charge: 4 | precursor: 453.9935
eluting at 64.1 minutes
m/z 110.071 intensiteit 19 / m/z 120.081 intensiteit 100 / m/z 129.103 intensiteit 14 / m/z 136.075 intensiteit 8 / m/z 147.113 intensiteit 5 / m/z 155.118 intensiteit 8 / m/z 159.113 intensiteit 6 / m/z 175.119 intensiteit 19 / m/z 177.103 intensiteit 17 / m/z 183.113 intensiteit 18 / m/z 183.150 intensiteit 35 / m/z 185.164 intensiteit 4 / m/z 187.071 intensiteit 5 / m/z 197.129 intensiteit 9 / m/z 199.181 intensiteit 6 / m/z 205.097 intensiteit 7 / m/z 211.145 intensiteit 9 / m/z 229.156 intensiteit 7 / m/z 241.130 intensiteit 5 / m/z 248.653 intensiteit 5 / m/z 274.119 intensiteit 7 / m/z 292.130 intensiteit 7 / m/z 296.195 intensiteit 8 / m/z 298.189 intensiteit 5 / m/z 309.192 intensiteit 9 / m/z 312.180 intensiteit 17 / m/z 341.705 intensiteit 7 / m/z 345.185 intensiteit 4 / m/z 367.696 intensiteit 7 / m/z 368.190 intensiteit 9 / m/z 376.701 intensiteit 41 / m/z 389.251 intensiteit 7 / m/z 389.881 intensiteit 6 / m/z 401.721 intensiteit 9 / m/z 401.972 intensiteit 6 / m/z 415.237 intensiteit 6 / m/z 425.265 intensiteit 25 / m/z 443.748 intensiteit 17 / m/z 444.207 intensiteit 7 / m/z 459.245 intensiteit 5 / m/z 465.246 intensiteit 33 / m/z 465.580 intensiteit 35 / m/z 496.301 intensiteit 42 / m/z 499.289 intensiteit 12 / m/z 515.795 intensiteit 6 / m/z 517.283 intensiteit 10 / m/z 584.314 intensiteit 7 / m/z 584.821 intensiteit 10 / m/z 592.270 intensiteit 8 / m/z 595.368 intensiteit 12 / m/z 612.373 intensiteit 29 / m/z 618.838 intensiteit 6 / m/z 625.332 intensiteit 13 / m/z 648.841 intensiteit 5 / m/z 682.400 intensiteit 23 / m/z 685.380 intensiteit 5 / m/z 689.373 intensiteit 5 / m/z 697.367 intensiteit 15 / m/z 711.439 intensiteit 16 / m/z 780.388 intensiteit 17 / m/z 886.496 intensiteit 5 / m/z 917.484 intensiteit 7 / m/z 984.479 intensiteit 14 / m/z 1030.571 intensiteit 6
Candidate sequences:
- KEGEPGS[Dehydrated]LFGFSVALHR: leaning
Ion assignments: imm. H at 110.07; imm. F at 120.08; int. S[Dehydrated]L-CO at 155.12; y1 at 175.12; int. FG-CO at 177.10; int. S[Dehydrated]L at 183.11; int. EG at 187.07; int. FG at 205.10; y4++ at 248.65; int. GFS-H2O at 274.12; int. GFS at 292.13; y5++ at 298.19; y2 at 312.18; y6++ at 341.71; y9+++ at 345.19; y7++ at 415.24; y3 at 425.27; y8++ at 443.75; b4 at 444.21; y4 at 496.30; y9++ at 517.28; y5 at 595.37; y6 at 682.40; y13++ at 685.38; b8 at 780.39; y8 at 886.50; b10 at 984.48

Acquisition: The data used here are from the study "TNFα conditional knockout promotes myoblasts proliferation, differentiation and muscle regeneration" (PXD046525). The sample is from Mus musculus. Experimental condition: material: primary myoblasts; genotype: floxed control (Tnf flox); time: 2 days differentiation; extract: cytoplasmic protein fraction. Proteolysis was carried out with trypsin. Fragmentation by HCD; spectra measured on Orbitrap Exploris 480.